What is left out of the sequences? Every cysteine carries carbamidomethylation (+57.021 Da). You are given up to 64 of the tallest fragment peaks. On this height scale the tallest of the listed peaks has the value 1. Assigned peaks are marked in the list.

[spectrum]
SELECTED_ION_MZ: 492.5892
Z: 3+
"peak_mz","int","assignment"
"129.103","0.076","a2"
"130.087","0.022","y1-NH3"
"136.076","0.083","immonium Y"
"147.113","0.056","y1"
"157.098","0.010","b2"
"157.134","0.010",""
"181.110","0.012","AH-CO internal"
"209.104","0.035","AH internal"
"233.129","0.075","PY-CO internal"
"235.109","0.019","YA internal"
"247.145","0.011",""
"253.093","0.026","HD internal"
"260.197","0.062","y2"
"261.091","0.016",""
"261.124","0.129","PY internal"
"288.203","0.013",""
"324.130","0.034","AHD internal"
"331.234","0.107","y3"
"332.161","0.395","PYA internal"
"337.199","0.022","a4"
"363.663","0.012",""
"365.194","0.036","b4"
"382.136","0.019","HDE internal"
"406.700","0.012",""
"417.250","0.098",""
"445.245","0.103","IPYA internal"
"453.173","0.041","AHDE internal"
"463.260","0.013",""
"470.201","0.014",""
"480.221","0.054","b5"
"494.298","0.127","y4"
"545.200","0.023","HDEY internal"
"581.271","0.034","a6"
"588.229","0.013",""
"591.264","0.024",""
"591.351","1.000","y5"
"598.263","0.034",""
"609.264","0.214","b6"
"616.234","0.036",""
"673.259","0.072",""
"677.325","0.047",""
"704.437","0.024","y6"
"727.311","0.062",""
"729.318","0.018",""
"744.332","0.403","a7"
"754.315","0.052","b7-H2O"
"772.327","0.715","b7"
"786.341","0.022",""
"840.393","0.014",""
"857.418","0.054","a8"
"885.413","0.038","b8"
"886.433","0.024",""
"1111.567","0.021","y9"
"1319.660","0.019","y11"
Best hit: GVAHDEYIPYAIK (0.99)
Modified residues: none
Monoisotopic mass: 1474.7456 Da
Bonds covered: 10 of 12
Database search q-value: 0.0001
From protein: Malectin-B (LOC113506174, A0A7E5WVG6)

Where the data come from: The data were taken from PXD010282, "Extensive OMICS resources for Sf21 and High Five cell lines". The study's record names Spodoptera frugiperda and Trichoplusia ni. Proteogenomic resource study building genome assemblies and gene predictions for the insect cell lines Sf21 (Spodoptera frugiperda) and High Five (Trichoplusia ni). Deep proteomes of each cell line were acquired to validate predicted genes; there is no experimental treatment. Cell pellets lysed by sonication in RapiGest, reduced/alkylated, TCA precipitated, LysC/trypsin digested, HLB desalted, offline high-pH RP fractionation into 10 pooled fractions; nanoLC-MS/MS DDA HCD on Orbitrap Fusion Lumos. Recorded for this sample: strain: High Five; material: cells; extract: tryptic peptides, high pH reversed-phase prefractionated; method: MaxQuant Andromeda peak list, HCD FTMS. Digested with trypsin. These are deconvoluted peaks, so an ion of higher charge, the precursor included, can appear at its 1+ m/z.